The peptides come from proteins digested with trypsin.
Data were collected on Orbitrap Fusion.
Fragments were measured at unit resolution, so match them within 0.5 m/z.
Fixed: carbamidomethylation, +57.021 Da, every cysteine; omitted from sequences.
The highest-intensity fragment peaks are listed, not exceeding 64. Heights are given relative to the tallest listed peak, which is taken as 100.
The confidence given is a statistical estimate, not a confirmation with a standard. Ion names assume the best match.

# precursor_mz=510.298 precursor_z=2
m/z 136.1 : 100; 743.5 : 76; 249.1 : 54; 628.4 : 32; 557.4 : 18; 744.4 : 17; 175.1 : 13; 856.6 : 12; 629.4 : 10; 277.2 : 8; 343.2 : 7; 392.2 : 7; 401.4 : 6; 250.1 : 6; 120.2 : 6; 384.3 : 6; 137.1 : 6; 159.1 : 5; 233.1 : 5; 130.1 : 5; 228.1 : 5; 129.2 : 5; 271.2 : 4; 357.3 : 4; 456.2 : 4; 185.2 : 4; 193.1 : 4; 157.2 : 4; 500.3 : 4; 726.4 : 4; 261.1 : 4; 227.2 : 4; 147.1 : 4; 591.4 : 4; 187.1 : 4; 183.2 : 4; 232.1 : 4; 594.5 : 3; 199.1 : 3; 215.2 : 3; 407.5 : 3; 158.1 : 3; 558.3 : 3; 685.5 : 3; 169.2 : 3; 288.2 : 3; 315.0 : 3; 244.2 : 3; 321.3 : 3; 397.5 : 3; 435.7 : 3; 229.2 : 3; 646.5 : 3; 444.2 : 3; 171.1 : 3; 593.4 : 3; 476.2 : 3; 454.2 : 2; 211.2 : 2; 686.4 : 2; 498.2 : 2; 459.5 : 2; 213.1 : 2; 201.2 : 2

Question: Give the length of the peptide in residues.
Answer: Its length is 9 residues.

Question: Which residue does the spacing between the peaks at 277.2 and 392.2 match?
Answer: Between the peaks lies a gap of 115.0, matching aspartate (D), for which the residue mass is 115.0.

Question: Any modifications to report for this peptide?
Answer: No, nothing to report.

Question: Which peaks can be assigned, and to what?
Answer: 175.1 = y1 +R, 288.2 = y2 +I, 401.4 = y3 +L, 500.3 = y4 +V, 557.4 = y5 +G, 628.4 = y6 +A, 743.5 = y7 +D, 856.6 = y8 +L, 277.2 = b2 +YL, 392.2 = b3 +D, 157.2 = y1-H2O, 271.2 = y2-NH3, 384.3 = y3-NH3, 726.4 = y7-NH3, 249.1 = a2, 591.4 = a6, 558.3 = y5 13C, 629.4 = y6 13C, 744.4 = y7 13C

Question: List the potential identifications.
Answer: YLDAGVLIR
ID confidence: high